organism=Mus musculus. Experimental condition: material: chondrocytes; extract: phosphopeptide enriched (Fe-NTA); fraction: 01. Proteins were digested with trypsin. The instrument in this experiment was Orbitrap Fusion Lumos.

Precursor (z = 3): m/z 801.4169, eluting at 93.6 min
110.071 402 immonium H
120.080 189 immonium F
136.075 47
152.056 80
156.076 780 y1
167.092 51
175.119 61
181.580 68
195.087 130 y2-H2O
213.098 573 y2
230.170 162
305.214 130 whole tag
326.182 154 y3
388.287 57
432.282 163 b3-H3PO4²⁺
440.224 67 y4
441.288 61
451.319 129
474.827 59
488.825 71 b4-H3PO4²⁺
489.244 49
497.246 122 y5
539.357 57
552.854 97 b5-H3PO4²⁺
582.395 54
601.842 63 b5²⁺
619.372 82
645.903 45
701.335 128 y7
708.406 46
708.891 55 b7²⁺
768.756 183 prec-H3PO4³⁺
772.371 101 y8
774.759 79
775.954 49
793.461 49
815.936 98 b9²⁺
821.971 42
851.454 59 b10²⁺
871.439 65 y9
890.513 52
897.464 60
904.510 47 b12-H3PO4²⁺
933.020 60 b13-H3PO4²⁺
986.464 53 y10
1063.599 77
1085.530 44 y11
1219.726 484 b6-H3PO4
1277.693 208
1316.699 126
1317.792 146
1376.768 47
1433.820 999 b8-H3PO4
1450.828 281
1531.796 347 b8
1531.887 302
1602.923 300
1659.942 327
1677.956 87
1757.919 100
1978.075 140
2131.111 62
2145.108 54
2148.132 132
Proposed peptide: [+304.2071]-K[+304.2071]GS[+79.9663]LQDVDVAGFGNLGH (prob. 99%)
Bonds covered: 11 of 16; Measured neutral mass: 2401.229 Da; Peptide ends: one end was not made by the enzyme; Order not fixed by the main ion series: K1-Q5, G11-F12